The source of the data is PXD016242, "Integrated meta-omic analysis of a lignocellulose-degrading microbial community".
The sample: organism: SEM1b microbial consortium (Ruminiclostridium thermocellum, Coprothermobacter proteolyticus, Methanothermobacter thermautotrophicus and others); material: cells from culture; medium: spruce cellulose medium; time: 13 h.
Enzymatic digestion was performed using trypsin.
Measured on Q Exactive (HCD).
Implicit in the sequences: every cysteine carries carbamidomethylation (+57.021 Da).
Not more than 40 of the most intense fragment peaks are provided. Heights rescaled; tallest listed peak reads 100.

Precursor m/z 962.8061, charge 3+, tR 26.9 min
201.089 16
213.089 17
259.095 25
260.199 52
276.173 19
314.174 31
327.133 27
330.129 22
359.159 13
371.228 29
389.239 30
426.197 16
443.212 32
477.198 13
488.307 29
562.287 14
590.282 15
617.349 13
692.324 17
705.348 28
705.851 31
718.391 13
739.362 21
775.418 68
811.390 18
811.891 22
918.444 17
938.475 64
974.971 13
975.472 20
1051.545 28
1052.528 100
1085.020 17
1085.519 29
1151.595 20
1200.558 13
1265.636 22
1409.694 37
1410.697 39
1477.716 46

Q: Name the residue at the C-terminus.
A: Lysine (K).

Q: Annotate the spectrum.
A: {"y2": 260.199, "b3": 314.174, "internal-AEE": 330.129, "y3-H2O": 371.228, "y3": 389.239, "internal-PDNV": 426.197, "b4": 443.212, "internal-AEEF": 477.198, "y4": 488.307, "a5": 562.287, "b5": 590.282, "y5": 617.349, "b12(2+)": 705.348, "b12(2+) iso1": 705.851, "y6": 718.391, "y13(2+)": 739.362, "y7": 775.418, "b14(2+)": 811.390, "b14(2+) iso1": 811.891, "y16(2+)": 918.444, "b17(2+)": 974.971, "b17(2+) iso1": 975.472, "b9": 1051.545, "y9": 1052.528, "b19(2+)": 1085.020, "b19(2+) iso1": 1085.519, "y10": 1151.595, "y11": 1265.636, "b12": 1409.694, "b12 iso1": 1410.697, "y13": 1477.716}

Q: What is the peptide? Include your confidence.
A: LAEEFKGYIKDDPDNVNYGTEVELK, probability 99%

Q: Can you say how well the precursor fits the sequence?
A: The calculated m/z is 962.8063, so the error is -0.2 ppm.

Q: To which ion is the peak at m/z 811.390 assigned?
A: m/z 811.390 is due to b14(2+), that is, the first 14 residues (LAEEFKGYIKDDPD), charge 2+.